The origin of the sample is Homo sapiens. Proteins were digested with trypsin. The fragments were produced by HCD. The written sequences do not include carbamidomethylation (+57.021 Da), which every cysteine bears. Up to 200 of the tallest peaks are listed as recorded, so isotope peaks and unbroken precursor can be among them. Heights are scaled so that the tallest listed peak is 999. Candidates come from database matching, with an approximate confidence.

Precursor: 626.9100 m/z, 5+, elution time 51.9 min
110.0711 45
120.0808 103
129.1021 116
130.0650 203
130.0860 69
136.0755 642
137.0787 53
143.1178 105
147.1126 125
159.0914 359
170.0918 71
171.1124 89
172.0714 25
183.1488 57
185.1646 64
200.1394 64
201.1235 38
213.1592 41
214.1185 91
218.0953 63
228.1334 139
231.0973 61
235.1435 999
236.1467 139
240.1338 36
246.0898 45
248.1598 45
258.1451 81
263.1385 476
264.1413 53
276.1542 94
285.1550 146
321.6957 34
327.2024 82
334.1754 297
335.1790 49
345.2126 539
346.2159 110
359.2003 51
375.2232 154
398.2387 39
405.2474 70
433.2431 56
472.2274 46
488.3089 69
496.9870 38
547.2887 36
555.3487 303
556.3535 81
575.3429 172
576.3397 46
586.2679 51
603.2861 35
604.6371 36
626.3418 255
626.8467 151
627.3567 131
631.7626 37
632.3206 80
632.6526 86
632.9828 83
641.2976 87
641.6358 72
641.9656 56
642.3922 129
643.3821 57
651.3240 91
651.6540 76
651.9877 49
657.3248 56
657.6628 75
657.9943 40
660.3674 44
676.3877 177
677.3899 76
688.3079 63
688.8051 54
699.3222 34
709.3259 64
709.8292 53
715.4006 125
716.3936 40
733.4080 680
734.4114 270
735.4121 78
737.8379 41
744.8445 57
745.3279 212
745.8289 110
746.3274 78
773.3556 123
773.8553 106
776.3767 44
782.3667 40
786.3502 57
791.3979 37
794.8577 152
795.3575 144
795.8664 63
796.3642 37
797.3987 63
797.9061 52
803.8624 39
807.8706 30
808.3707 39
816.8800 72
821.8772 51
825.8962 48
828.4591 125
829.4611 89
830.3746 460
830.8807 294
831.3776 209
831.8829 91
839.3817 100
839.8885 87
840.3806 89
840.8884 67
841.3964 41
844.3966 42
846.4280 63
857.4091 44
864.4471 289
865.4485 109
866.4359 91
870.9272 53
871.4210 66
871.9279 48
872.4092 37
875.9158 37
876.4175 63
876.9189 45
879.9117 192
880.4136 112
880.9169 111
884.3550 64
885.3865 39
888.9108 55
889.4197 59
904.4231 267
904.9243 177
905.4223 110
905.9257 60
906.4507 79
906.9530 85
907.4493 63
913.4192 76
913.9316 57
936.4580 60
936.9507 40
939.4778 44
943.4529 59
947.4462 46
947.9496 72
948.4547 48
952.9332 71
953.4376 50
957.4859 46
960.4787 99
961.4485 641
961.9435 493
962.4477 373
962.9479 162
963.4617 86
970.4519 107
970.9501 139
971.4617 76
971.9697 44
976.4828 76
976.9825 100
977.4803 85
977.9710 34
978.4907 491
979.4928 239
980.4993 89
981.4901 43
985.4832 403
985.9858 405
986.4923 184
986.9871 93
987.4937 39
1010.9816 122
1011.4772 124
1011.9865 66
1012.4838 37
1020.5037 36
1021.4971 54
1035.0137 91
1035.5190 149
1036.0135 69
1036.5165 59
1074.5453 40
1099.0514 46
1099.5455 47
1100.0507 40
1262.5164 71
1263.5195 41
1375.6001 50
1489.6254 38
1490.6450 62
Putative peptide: YVAVNLATSHPHYDEAGN[Deamidated]VLNMGTSIVEK
Est. probability: 0.70
Other possibilities: YVAVNLATSHPHYDEAGNVLNMGTSIVEK isolated at M+1 0.30
Precursor neutral mass: 3129.514 Da
What each peak is for the leading candidate: 110.0711 = immonium H | 129.1021 = y1-H2O+ | 130.0860 = y1-NH3+ | 136.0755 = immonium Y | 137.0787 = immonium Y M+1 | 143.1178 = VA-CO internal | 147.1126 = y1+ | 171.1124 = VA internal | 185.1646 = VL-CO internal | 200.1394 = NL-CO internal | 201.1235 = SI internal | 213.1592 = VL internal | 214.1185 = VN internal | 218.0953 = NM-CO internal | 228.1334 = NL internal | 235.1435 = a2+ | 236.1467 = a2+ M+1 | 246.0898 = NM internal | 258.1451 = y2-H2O+ | 263.1385 = b2+ | 264.1413 = b2+ M+1 | 276.1542 = y2+ | 285.1550 = AVN internal | 327.2024 = VNL internal | 334.1754 = b3+ | 335.1790 = b3+ M+1 | 375.2232 = y3+ | 398.2387 = AVNL internal | 405.2474 = a4+ | 433.2431 = b4+ | 488.3089 = y4+ | 547.2887 = b5+ | 575.3429 = y5+ | 660.3674 = b6+ | 676.3877 = y6+ | 677.3899 = y6+ M+1 | 715.4006 = y7-H2O+ | 733.4080 = y7+ | 734.4114 = y7+ M+1 | 735.4121 = y7+ M+2 | 864.4471 = y8+ | 865.4485 = y8+ M+1 | 875.9158 = b16-H2O++ | 876.4175 = b16-H2O++ M+1 | 876.9189 = b16-H2O++ M+2 | 904.4231 = b17-H2O++ | 904.9243 = b17-H2O++ M+1 | 905.4223 = b17-H2O++ M+2 | 905.9257 = b17-H2O++ M+3 | 913.4192 = b17++ | 960.4787 = y9-H2O+ | 970.9501 = b18++ | 978.4907 = y9+ | 979.4928 = y9+ M+1 | 980.4993 = y9+ M+2 | 1074.5453 = y10-NH3+